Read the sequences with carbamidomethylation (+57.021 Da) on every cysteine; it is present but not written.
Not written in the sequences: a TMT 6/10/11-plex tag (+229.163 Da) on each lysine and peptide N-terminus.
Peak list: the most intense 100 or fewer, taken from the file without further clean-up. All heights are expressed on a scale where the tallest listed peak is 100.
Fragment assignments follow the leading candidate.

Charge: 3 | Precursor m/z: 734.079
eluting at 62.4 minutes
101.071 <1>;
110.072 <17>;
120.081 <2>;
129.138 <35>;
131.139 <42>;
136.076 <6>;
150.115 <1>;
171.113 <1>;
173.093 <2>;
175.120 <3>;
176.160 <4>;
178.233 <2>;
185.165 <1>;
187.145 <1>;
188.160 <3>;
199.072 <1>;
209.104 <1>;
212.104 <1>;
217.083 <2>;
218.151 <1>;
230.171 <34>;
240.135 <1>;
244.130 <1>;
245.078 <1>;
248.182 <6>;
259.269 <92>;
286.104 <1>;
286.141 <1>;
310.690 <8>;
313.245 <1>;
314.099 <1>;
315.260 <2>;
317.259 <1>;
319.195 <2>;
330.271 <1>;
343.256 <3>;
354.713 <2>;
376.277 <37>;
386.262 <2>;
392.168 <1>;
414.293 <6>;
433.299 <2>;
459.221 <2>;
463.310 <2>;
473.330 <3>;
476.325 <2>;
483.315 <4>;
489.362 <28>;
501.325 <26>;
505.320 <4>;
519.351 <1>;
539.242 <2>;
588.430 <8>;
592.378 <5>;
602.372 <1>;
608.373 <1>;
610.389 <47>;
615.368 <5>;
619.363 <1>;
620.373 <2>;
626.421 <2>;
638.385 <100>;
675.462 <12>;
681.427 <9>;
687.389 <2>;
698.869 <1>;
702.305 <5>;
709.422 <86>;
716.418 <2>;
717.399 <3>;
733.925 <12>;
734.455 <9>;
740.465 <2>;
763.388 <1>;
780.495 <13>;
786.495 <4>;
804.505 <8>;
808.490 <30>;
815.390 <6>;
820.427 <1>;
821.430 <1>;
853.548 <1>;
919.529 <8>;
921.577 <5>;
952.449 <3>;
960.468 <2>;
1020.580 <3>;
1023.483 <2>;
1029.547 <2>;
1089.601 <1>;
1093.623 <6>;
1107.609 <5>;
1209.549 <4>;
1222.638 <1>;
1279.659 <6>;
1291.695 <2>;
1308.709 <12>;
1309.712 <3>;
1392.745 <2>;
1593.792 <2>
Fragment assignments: y1 376.277, y2 489.362, y3 588.430, y4 675.462, y5 804.505, y6 919.529, y7 1020.580, y8 1107.609, y9 1222.638, y10 1279.659, y11 1392.745, b1 343.256, b2 414.293, b3 501.325, b4 638.385, b5 709.422, b6 808.490, b7 921.577, b9 1093.623, b12++ 698.869, b13++ 763.388, y5-H2O 786.495, y8-H2O 1089.601, b3-H2O 483.315, b4-H2O 620.373, b4-H2O++ 310.690, a1 315.260, a3 473.330, a4 610.389, a5 681.427, a6 780.495, AV internal 171.113, TD-H2O internal 199.072, HA internal 209.104, TD internal 217.083, DE internal 245.078, IGD internal 286.141, imm(H) 110.072, intact tag 230.171, reporter ion 129.138, reporter ion 131.139
Possible sequences:
  IASHAVIGDSTDESVLK (confidence 0.99)
Calculated mass: 2199.2153 Da
Backbone bonds with an ion: 16 of 16
Protein: Ktr system potassium uptake protein C (ktrC, P39760)
Precursor neutral mass: 2199.215 Da
Order taken from the database: none

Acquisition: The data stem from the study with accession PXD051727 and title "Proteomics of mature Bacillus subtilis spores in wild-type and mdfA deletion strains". Sample species: Bacillus subtilis PY79. Conditions of this sample: strain: PY79; material: mature spores; extract: high pH reversed-phase peptide fraction; fraction: 3. Protease for the digest: trypsin. MS used: Orbitrap Fusion.